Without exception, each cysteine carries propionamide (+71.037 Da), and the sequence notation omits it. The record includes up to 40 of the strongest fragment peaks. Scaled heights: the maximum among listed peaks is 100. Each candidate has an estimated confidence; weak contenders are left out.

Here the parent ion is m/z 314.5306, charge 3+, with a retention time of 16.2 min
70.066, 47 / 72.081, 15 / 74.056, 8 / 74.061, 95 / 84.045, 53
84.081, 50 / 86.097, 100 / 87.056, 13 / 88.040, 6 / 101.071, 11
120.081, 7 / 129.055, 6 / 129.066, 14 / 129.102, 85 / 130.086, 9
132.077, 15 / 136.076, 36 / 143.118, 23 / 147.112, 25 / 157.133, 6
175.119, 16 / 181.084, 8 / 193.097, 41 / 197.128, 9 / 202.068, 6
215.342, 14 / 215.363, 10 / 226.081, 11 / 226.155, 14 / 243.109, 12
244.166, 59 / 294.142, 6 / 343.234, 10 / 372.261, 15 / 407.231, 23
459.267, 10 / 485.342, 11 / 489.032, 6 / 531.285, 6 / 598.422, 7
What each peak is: 86.097 immonium L/I | 74.061 y1 2+ | 129.102 y1-H2O | 244.166 y2 | 84.045 immonium Q-NH3 | 84.081 immonium K-NH3 | 70.066 immonium P | 147.112 y1 | 372.261 y3 | 226.155 y2-H2O | 87.056 immonium N | 243.109 internal-NQ | 101.071 immonium Q | 485.342 y4 | 130.086 y1-NH3 | 598.422 y5
Best hit: TNQLLKPK
Reliability: 99%
Molecular formula: C42H76N12O12
Cleavages seen: 5 of 7
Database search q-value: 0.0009
Precursor neutral mass: 940.570 Da

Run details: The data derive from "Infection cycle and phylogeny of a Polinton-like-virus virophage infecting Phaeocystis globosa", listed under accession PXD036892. Recorded for this sample: method: Q Exactive HF. enzyme=trypsin. Fragmentation used: HCD.